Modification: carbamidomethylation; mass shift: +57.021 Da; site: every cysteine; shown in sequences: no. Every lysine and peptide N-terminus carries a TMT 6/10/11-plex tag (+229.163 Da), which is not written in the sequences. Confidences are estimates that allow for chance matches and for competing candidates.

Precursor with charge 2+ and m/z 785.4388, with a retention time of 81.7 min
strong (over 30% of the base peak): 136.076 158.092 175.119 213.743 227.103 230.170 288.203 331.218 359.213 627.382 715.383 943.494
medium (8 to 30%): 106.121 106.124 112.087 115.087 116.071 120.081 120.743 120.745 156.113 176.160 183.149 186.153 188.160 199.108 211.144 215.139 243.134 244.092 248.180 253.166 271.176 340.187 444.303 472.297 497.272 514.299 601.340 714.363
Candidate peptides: {"ELENIDLPELR": "near certain"}
Modifications: only the fixed ones
Elemental formula: C66[13C]4H117N16[15N]O23
Calculated mass: 1568.8613 Da
Share of listed intensity explained: 75%
Cleavages seen: 8 of 10
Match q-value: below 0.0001
Source protein: Structural maintenance of chromosomes protein 5 (SMC5, Q7YU66)
Species: Drosophila melanogaster
Order taken from the database: I5-D6, P8-E9
Annotation:
- 112.087: imm. R-NH3
- 158.092: y1-NH3+
- 175.119: y1+
- 183.149: internal LP-CO
- 199.108: internal PE-CO
- 211.144: internal LP
- 215.139: internal LE-CO
- 227.103: internal PE
- 230.170: tag ion
- 243.134: internal LE
- 244.092: internal EN
- 271.176: y2-NH3+
- 288.203: y2+
- 331.218: a1+
- 340.187: internal LPE
- 359.213: b1+
- 444.303: a2+
- 472.297: b2+
- 497.272: y4-NH3+
- 514.299: y4+
- 601.340: b3+
- 627.382: y5+
- 715.383: b4+
- 943.494: b6+

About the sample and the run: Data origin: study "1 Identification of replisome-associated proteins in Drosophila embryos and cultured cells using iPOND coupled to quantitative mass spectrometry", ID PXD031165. Sample organism: Drosophila melanogaster. Experimental condition: material: whole embryos; time: 3-5 h after egg laying (post-MZT); extract: iPOND streptavidin pull-down of EdU-labelled nascent chromatin; multiplexed conditions: EdU pulse and thymidine chase replicates. Cleaved with trypsin. Fragmentation mode: HCD.